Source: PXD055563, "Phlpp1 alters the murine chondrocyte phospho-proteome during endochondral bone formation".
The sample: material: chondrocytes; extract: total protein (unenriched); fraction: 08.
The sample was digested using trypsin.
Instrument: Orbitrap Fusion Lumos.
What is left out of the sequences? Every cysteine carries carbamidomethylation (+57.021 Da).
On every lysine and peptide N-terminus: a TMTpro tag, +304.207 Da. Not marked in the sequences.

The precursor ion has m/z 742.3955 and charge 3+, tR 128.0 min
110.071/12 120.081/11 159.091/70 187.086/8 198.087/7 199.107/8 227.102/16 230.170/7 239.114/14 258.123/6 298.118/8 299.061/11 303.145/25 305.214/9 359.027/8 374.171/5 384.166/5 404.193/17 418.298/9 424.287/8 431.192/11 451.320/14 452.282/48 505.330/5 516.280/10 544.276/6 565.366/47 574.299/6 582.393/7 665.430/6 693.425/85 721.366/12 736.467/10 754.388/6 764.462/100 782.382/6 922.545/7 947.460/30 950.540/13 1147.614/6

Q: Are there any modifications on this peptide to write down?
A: Nope.

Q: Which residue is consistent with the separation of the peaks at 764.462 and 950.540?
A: It works out to 186.078, which fits tryptophan (W) (residue mass 186.079).

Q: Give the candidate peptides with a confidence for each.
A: FIQAWQSLPEFGITHF
Conf.: 0.99

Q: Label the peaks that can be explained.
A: y2 (303.15); y3 (404.19); y5 (574.30); y6 (721.37); y8 (947.46); b1 (452.28); b2 (565.37); b3 (693.43); b4 (764.46); b5 (950.54); b7-H2O (1147.61); a1 (424.29); a3 (665.43); a4 (736.47); a5 (922.55); PE-CO internal (199.11); PE internal (227.10); TH internal (239.11); AW internal (258.12); PEF internal (374.17); PEFG internal (431.19); PEFGI internal (544.28); H immonium (110.07); F immonium (120.08); W immonium (159.09); cleaved tag (305.21)

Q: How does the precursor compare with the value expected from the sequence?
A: The mass error is +0.2 ppm, as the calculated m/z is 742.3953.

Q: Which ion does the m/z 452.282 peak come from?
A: Peak at m/z 452.282, assigned b1: the first residue (F), charge 1+.

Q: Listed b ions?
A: b1, b2, b3, b4 and b5.